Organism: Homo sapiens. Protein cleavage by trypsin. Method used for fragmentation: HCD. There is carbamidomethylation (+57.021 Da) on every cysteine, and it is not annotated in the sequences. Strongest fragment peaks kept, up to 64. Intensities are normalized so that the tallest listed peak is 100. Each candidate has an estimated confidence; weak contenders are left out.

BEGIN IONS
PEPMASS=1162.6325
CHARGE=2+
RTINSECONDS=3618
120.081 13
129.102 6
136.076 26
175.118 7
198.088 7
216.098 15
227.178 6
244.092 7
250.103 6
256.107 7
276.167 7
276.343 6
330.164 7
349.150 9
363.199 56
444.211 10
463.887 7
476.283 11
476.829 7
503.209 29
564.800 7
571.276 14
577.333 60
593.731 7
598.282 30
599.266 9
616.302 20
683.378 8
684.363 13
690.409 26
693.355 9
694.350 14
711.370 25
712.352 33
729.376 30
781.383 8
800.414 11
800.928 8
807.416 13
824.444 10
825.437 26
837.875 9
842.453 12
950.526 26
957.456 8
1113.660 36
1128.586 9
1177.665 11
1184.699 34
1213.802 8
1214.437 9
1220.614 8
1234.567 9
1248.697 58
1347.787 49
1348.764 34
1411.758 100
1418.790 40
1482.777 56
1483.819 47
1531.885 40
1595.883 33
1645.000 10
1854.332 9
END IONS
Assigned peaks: 136.076 imm Y; 175.118 y1; 198.088 TN-H2O internal; 216.098 TN internal; 276.167 y2; 330.164 TDL internal; 349.150 YAN internal; 363.199 y3; 444.211 NTDL internal; 476.283 y4; 503.209 b5; 577.333 y5; 598.282 b6-H2O; 599.266 b6-NH3; 616.302 b6; 690.409 y6; 711.370 b7-H2O; 712.352 b7-NH3; 729.376 b7; 824.444 b8-H2O; 825.437 b8-NH3; 842.453 b8; 950.526 y8; 1113.660 y10-CH4SO; 1177.665 y10; 1184.699 y11-CH4SO; 1248.697 y11; 1411.758 y12; 1418.790 y13-CH4SO; 1482.777 y13; 1531.885 y14-CH4SO; 1595.883 y14
Suggested sequence: ATNTDLLLAYANLM(ox)LLTLSTR
Conf.: secure
Molecular formula: C102H174N26O33S
Share of listed intensity explained: 70%
Cleavages seen: 14 of 20
Observed mass: 2323.250 Da